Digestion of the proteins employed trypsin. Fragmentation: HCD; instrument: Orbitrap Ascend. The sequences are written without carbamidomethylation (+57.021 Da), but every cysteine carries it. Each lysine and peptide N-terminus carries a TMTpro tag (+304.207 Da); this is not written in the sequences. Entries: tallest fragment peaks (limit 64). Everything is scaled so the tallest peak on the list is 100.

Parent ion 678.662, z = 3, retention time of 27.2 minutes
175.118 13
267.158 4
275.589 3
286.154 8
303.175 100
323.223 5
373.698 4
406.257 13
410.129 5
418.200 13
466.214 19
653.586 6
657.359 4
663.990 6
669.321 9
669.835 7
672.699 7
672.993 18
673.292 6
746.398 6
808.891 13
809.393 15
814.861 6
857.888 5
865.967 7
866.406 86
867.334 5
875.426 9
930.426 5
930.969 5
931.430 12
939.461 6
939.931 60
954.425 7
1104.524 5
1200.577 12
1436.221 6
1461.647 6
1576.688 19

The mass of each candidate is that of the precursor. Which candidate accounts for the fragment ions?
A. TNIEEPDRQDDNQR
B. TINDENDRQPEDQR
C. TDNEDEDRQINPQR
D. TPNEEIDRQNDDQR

D fits best.

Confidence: very strong
Assignments:
175.118: y1
286.154: y2-NH3
303.175: y2
406.257: b1
418.200: y3
466.214: y7 2+
672.993: prec-NH3 3+
746.398: b4
808.891: b11 2+
809.393: b11 2+ iso1
814.861: y13 2+
857.888: b12-NH3 2+
866.406: b12 2+
875.426: b5
930.426: b13 2+
931.430: y7